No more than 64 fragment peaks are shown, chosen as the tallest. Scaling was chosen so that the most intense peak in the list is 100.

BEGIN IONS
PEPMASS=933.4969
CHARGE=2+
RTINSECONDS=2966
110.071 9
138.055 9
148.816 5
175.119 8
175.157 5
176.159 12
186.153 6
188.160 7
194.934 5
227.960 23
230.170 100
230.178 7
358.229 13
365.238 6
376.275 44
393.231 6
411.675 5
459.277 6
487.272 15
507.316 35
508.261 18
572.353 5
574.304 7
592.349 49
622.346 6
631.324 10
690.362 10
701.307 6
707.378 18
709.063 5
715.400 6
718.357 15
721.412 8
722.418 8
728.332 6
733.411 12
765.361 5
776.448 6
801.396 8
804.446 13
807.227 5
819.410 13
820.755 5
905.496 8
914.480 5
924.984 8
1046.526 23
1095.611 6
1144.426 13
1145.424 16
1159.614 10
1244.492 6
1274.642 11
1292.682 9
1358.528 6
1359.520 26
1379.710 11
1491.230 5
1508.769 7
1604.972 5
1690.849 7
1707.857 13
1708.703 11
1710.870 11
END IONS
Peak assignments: y1 +K(tmt) = 376.28, y3 +SE = 592.35, y4 +D = 707.38, y10 = 1292.68, y11 +S = 1379.71, y11^2+ = 690.36, y12 +E = 1508.77, b1 +(tmt)-Q = 358.23, b2 +E = 487.27, b3 +S = 574.30, b4 +G = 631.32, b5 +S = 718.36, b6 +T = 819.41, b8 +LN = 1046.53, b9 +I = 1159.61, b10 +D = 1274.64, b6-18 = 801.40, b7-18 = 914.48, a2 = 459.28, p-17^2+ = 924.98, cleaved tag = 230.17
Best match: (tmt)-QESGSTLNIDSEK(tmt)
Probability correct: 0.99
Precursor error: +0.5 ppm
Taxon: Drosophila melanogaster
Observed mass: 1864.979 Da

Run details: Sample species: Drosophila melanogaster. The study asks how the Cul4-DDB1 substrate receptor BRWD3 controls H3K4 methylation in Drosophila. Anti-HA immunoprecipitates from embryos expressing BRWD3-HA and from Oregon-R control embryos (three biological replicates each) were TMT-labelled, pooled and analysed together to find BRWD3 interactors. Conditions of this sample: material: embryos; time: 18-24 h after egg laying; extract: anti-HA immunoprecipitation; mixed conditions: BRWD3-HA IP and Oregon-R control IP, 3 replicates each. Protease used: trypsin. Tandem mass spectra were obtained on Orbitrap Fusion by means of HCD fragmentation.